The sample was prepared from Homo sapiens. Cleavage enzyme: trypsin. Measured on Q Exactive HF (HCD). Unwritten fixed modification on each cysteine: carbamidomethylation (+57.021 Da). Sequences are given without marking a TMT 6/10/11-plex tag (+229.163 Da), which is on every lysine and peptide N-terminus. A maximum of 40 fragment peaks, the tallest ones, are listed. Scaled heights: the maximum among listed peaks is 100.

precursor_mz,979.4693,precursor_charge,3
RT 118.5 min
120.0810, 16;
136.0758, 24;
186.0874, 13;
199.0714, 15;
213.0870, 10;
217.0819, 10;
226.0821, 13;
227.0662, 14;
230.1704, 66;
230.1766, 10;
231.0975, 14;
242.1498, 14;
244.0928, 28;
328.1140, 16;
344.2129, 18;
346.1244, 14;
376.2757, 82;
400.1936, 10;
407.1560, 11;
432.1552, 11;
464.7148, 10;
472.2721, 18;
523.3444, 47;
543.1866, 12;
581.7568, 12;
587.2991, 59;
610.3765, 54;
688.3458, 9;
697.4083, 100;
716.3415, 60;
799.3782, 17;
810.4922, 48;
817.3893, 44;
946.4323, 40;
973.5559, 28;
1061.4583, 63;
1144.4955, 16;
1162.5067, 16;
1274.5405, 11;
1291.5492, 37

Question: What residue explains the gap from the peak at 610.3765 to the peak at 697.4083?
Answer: The gap equals 87.0318 and corresponds to serine (S), which has a residue mass of 87.0320.

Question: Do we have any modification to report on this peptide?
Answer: No, nothing to report.

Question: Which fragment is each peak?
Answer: 120.0810 (immonium F); 136.0758 (immonium Y); 186.0874 (internal-QG); 199.0714 (internal-DT-H2O); 213.0870 (internal-ET-H2O); 217.0819 (internal-DT); 230.1704 (intact tag); 231.0975 (internal-ET); 242.1498 (internal-LQ); 244.0928 (internal-QD); 328.1140 (internal-DET-H2O); 344.2129 (b(1)); 346.1244 (internal-DET); 376.2757 (y(1)); 407.1560 (internal-NEY); 432.1552 (internal-GMNE); 472.2721 (b(2)); 523.3444 (y(2)); 587.2991 (b(3)); 610.3765 (y(3)); 688.3458 (a(4)); 697.4083 (y(4)); 716.3415 (b(4)); 799.3782 (b(5)-H2O); 810.4922 (y(5)); 817.3893 (b(5)); 946.4323 (b(6)); 973.5559 (y(6)); 1061.4583 (b(7)); 1144.4955 (b(8)-H2O); 1162.5067 (b(8)); 1291.5492 (b(9))

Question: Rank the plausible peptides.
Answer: NQDETEDTELQGMNEYLSSFK (99%)

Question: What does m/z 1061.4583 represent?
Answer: At m/z 1061.4583 the ion is b(7), which denotes the first 7 residues (NQDETED), charge 1+.

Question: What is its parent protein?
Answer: Chromodomain-helicase-DNA-binding protein 4 (CHD4, Q14839), residues 1261 to 1281.

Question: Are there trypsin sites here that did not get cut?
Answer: No.

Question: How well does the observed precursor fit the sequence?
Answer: With a calculated m/z of 979.4672, the error comes to +2.1 ppm.